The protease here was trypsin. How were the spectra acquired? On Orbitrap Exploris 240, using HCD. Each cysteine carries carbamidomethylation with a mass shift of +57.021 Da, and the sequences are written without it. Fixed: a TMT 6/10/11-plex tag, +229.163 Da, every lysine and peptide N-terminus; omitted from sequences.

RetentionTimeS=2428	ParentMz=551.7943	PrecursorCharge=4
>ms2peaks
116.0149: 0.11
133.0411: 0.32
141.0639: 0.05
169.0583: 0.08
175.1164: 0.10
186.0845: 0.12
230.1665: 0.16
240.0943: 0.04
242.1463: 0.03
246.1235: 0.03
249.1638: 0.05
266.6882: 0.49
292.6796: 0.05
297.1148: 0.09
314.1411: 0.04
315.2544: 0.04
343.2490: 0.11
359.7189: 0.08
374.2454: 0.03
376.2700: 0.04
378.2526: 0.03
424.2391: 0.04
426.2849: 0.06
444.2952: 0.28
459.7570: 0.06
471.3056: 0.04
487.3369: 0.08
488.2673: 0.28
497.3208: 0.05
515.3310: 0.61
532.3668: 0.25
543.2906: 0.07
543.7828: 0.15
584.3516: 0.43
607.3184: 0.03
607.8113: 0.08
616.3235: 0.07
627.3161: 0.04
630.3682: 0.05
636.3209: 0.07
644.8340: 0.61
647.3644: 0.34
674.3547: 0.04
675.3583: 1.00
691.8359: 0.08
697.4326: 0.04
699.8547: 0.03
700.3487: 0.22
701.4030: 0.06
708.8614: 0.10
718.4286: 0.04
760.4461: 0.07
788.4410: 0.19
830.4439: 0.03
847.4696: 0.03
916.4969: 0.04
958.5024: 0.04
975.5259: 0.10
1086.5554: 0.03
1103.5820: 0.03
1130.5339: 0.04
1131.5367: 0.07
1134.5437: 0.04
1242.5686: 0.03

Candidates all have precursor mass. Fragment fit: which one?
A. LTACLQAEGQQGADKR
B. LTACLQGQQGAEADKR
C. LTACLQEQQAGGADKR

B fits best.

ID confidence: 99%
Peak annotations: 175.12 y(1) | 532.37 y(2) | 266.69 y(2)++ | 718.43 y(4) | 359.72 y(4)++ | 847.47 y(5) | 424.24 y(5)++ | 459.76 y(6)++ | 975.53 y(7) | 488.27 y(7)++ | 1103.58 y(8) | 616.32 y(9)++ | 644.83 y(10)++ | 708.86 y(11)++ | 343.25 b(1) | 444.30 b(2) | 515.33 b(3) | 675.36 b(4) | 788.44 b(5) | 916.50 b(6) | 630.37 y(3)-NH3 | 701.40 y(4)-NH3 | 830.44 y(5)-NH3 | 958.50 y(7)-NH3 | 1086.56 y(8)-NH3 | 543.29 y(8)-H2O++ | 543.78 y(8)-NH3++ | 607.32 y(9)-H2O++ | 607.81 y(9)-NH3++ | 636.32 y(10)-NH3++ | 699.85 y(11)-H2O++ | 700.35 y(11)-NH3++ | 426.28 b(2)-H2O | 497.32 b(3)-H2O | 315.25 a(1) | 487.34 a(3) | 647.36 a(4) | 760.45 a(5) | 186.08 int QG | 242.15 int LQ | 314.14 int QGQ | 133.04 C(cam) immonium | 230.17 cleaved tag